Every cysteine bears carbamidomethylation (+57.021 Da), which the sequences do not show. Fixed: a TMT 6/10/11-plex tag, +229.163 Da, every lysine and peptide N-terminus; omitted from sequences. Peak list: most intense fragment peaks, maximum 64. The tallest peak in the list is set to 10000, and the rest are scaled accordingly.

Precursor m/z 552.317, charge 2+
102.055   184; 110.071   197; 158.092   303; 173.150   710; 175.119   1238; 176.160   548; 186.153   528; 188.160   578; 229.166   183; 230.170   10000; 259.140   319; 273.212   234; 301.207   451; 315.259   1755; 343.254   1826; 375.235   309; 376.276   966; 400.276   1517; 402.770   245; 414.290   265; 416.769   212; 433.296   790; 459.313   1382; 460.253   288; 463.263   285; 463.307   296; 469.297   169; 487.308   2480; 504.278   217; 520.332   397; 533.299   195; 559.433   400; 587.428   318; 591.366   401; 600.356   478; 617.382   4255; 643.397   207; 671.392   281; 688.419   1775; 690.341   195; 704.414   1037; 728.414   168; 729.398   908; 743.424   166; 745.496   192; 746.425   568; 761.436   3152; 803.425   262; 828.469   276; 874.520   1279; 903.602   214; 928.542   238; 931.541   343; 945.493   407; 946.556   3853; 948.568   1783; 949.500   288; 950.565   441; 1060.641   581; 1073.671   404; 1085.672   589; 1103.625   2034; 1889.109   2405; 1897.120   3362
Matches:
- ALGEEVTR: highly likely
Mods: only the fixed ones | Molecular formula: C44[13C]4H83N12[15N]O16 | Monoisotopic mass: 1102.6185 Da | Cleavages seen: 6 of 7 | Measured neutral mass: 1102.619 Da | Order taken from the database: G3-E4
Fragment annotation:
175.12: y1 +R
375.24: y3 +VT
504.28: y4 +E
690.34: y6 +GE
803.43: y7 +L
301.21: b1 +A
414.29: b2 +L
600.36: b4 +GE
729.40: b5 +E
828.47: b6 +V
158.09: y1-NH3
259.14: y2-NH3
273.21: a1
1103.63: precursor
102.06: E immonium
230.17: tag ion

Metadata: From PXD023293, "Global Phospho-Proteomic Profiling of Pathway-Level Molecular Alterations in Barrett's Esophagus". Taxonomy: Homo sapiens. Protein cleavage by trypsin. Measurements were performed with Q Exactive HF-X as the instrument. Fragments with a clear isotope pattern were recalculated as singly charged ions.